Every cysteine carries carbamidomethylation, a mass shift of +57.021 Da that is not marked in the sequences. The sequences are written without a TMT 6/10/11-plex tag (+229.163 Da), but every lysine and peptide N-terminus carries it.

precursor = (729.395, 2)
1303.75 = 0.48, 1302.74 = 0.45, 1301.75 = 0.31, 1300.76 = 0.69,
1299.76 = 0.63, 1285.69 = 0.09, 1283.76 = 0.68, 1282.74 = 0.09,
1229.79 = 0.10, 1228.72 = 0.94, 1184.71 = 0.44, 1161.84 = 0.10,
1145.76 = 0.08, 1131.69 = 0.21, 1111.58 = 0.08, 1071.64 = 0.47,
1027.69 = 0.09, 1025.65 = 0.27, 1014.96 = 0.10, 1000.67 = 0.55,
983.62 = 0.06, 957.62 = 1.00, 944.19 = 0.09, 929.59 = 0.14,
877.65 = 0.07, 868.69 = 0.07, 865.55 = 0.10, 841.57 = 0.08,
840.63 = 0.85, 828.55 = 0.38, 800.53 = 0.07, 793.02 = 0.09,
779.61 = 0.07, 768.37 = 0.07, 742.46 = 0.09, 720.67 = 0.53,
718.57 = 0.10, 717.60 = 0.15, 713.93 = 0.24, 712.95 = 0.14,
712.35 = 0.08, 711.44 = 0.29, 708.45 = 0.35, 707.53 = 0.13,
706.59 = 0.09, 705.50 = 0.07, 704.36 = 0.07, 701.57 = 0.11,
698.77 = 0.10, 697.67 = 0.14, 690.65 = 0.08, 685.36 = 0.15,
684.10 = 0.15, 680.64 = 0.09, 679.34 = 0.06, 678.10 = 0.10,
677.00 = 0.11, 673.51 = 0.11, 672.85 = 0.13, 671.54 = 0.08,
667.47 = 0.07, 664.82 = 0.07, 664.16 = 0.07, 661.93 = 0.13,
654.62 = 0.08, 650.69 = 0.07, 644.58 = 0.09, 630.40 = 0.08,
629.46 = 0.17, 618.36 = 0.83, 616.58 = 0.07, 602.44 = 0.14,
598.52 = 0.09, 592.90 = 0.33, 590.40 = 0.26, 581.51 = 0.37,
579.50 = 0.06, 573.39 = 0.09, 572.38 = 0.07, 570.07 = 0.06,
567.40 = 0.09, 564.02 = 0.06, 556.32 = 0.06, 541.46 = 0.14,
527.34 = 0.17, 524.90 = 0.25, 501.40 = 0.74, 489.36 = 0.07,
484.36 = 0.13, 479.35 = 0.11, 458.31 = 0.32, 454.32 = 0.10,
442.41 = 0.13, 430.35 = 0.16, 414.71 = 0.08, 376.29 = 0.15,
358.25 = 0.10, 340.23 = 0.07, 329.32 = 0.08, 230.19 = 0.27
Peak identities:
- 501.40: y4
- 840.63: y7
- 1000.67: y8
- 1131.69: y9
- 458.31: b2
- 618.36: b3
- 828.55: b5
- 957.62: b6
- 1071.64: b7
- 1184.71: b8
- 1283.76: b9
- 484.36: y4-NH3
- 983.62: y8-NH3
- 430.35: a2
- 590.40: a3
- 800.53: a5
- 929.59: a6
- 720.67: precursor-H2O^2
- 841.57: y7 M+1
Ranked matches:
1) PMCPLENLVR	confident
PTMs: only the fixed ones | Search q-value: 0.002 | Source protein: 2-phosphoxylose phosphatase 1 (PXYLP1, Q8TE99) | Species: Homo sapiens | Observed mass: 1456.775 Da

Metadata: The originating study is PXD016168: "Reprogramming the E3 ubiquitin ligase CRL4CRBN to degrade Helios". Sampled organism(s): Homo sapiens. Recorded for this sample: run type: fraction series; strain: Jurkat; material: cells; health: T-cell acute lymphoblastic leukemia cell line; time: 4 hours; tmt channels: vehicle (DMSO) x3, ALV1 1 µM, ALV2 1 µM; fraction: 14. Protease used: trypsin. Measured on Orbitrap Fusion Lumos (CID). MS2 resolution: low (0.5 m/z tolerance).